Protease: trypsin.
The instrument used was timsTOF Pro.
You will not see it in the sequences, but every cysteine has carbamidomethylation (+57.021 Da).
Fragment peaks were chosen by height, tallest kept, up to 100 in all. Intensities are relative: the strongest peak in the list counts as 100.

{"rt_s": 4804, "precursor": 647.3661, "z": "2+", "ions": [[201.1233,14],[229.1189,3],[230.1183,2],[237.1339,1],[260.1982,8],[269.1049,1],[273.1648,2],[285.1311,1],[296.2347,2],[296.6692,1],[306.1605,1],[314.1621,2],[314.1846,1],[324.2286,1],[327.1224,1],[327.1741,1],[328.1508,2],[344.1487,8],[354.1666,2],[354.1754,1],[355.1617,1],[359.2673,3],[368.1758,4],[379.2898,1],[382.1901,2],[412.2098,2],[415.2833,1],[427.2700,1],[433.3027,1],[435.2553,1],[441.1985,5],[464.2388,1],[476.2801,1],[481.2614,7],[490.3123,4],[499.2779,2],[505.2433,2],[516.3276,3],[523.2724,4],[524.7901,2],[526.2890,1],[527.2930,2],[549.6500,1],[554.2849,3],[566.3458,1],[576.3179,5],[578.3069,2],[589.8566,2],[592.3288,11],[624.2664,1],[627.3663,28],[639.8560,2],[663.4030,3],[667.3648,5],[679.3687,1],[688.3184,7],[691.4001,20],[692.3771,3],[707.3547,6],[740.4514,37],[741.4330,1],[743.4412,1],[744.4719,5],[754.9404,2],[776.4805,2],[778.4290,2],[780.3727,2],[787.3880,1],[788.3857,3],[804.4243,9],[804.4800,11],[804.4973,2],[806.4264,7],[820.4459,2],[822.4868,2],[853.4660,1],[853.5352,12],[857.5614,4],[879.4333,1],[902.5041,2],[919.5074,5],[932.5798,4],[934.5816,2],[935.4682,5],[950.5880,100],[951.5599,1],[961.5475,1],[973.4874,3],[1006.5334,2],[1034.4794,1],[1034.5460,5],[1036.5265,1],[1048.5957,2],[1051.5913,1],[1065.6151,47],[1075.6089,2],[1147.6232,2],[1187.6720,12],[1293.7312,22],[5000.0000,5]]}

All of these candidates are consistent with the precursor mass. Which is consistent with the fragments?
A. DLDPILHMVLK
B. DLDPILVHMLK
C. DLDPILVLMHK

Candidate A: DLDPILHMVLK. Matching b and y ions: 20 for A, 16 for B and 14 for C.

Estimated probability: 99%
Peak annotations: 201.1233 is a2; 229.1189 is b2; 260.1982 is y2; 269.1049 is int(HM); 314.1846 is y5++; 324.2286 is int(PIL); 344.1487 is b3; 359.2673 is y3; 368.1758 is int(HMV); 382.1901 is int(LHM); 427.2700 is y7++; 441.1985 is b4; 481.2614 is int(LHMV); 490.3123 is y4; 524.7901 is y9-NH3++; 526.2890 is a5; 554.2849 is b5; 589.8566 is y10++; 592.3288 is int(PILHM); 627.3663 is y5; 667.3648 is b6; 691.4001 is int(PILHMV); 740.4514 is y6; 804.4243 is b7; 853.5352 is y7; 935.4682 is b8; 950.5880 is y8; 1034.5460 is b9; 1048.5957 is y9-NH3; 1065.6151 is y9; 1147.6232 is b10; 1293.7312 is precursor